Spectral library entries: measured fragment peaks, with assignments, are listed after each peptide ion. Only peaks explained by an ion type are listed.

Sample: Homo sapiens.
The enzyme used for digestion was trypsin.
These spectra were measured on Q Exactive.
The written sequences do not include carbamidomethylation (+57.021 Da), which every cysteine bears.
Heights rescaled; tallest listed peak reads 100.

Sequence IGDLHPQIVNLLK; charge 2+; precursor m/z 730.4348
[
129.103 [1.5] [y(1)-H2O],
130.087 [1.4] [y(1)-NH3],
147.113 [2.3] [y(1)],
226.119 [1.2] [internal PQ],
251.150 [1.9] [internal LH],
260.197 [2.3] [y(2)],
286.141 [4.0] [b(3)],
327.203 [1.1] [internal IVN],
339.203 [3.1] [internal PQI],
423.200 [5.0] [internal GDLH],
438.271 [2.0] [internal PQIV],
487.325 [2.8] [y(4)],
508.289 [19.2] [a(5)],
531.328 [3.3] [y(9)^2],
536.284 [21.6] [b(5)],
552.316 [3.2] [internal PQIVN],
586.396 [3.8] [y(5)],
665.399 [10.2] [internal PQIVNL],
761.403 [5.0] [b(7)],
874.478 [16.1] [b(8)],
924.587 [100.0] [y(8)],
1087.590 [50.9] [b(10)],
1200.677 [39.6] [b(11)]
]
Confidence: 0.99

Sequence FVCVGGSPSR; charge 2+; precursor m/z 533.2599
[
120.081 [3.2] [F immonium],
133.043 [2.0] [C(cam) immonium],
175.119 [3.3] [y(1)],
219.150 [7.9] [a(2)],
232.112 [4.8] [internal VC-CO],
247.144 [1.3] [b(2)],
260.106 [1.4] [internal VC],
342.177 [4.7] [y(3)-NH3],
407.178 [3.5] [b(3)],
446.234 [2.1] [y(4)],
503.260 [3.1] [y(5)],
542.264 [4.3] [y(6)-H2O],
560.279 [69.7] [y(6)],
659.350 [37.5] [y(7)],
819.381 [100.0] [y(8)]
]
Confidence: 0.99